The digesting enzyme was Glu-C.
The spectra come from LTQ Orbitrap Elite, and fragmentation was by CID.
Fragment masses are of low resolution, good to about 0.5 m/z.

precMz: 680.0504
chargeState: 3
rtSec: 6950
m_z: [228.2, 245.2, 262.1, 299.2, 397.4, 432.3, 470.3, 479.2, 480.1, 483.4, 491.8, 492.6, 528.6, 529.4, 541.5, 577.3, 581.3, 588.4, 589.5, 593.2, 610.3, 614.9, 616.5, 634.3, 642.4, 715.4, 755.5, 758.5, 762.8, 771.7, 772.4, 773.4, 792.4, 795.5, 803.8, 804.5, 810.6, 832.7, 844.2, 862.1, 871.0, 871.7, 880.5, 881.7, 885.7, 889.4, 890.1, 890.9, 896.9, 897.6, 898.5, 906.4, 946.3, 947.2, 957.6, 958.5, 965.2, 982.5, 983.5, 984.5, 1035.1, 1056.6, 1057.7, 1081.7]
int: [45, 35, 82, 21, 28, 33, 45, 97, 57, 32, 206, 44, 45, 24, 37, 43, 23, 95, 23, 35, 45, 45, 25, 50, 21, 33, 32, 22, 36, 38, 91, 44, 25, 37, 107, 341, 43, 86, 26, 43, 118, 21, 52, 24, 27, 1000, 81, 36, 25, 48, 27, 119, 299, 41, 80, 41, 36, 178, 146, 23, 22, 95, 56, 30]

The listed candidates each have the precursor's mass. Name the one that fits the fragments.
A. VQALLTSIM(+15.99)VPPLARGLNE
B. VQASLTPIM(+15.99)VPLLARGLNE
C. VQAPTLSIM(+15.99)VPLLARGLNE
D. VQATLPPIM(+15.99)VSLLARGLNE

C fits best. Counting the matched b and y ions gives 13 for A, 21 for B, 23 for C and 14 for D.

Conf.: 99%
Assignments: 889.4 = b17++, 946.3 = b18++, 491.8 = y9++, 982.5 = y9+, 906.4 = y17++, 871.0 = y16++, 803.8 = b15++, 479.2 = b9++ or b5-H2O+, 1056.6 = b10+, 588.4 = y5+, 772.4 = y7+, 832.7 = b16++, 262.1 = y2+, 957.6 = b9+, 1057.7 = b10+ 13C, 610.3 = b6+, 614.9 = y11++, 228.2 = b2+, 773.4 = y7+ 13C, 577.3 = b11++, 810.6 = b8+, 958.5 = b9+ 13C, 432.3 = y4+, 1081.7 = y10+, 792.4 = b8-H2O+, 589.5 = y5+ 13C, 299.2 = b3+